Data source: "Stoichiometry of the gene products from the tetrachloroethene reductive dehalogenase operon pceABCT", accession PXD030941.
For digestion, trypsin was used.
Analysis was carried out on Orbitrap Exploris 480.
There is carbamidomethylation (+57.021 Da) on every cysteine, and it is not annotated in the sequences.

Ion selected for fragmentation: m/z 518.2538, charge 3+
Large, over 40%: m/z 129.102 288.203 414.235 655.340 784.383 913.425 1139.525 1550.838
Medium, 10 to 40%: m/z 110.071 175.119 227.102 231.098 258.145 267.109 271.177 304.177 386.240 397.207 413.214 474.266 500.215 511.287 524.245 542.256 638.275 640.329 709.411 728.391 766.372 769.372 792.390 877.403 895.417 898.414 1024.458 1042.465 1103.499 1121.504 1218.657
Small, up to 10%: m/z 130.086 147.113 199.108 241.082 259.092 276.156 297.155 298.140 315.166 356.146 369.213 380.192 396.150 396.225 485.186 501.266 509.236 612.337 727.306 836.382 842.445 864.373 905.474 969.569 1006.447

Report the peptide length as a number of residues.
13 residues.

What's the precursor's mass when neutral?
Neutral mass = 3 × (m/z − 1.00728) = 1551.740 Da.

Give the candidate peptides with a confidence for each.
KADVPEEELEHEK
Chance of being right: 0.99

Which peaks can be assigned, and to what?
110.071 Imm-H, 129.102 y(1)-H2O, 130.086 y(1)-NH3, 147.113 y(1), 199.108 b(4)-NH3 2+, 227.102 int PE, 231.098 int EE-CO, 241.082 int EE-H2O, 258.145 y(2)-H2O, 259.092 int EE, 267.109 int EH, 276.156 y(2), 297.155 b(3)-H2O, 298.140 b(3)-NH3, 315.166 b(3), 356.146 int PEE, 380.192 int LEH, 386.240 a(4), 396.150 int EHE, 396.225 b(4)-H2O, 397.207 b(4)-NH3, 413.214 y(3), 414.235 b(4), 485.186 int PEEE, 509.236 int ELEH, 511.287 b(5), 524.245 y(4)-H2O, 542.256 y(4), 612.337 a(6), 640.329 b(6), 655.340 y(5), 766.372 y(6)-H2O, 769.372 b(7), 784.383 y(6), 895.417 y(7)-H2O, 898.414 b(8), 913.425 y(7), 1024.458 y(8)-H2O, 1042.465 y(8), 1121.504 y(9)-H2O, 1139.525 y(9)

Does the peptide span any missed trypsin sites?
Cleavage did not occur after K1; the total is 1.

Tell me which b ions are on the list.
b3, b4, b5, b6, b7 and b8.

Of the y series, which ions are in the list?
y1, y2, y3, y4, y5, y6, y7, y8 and y9.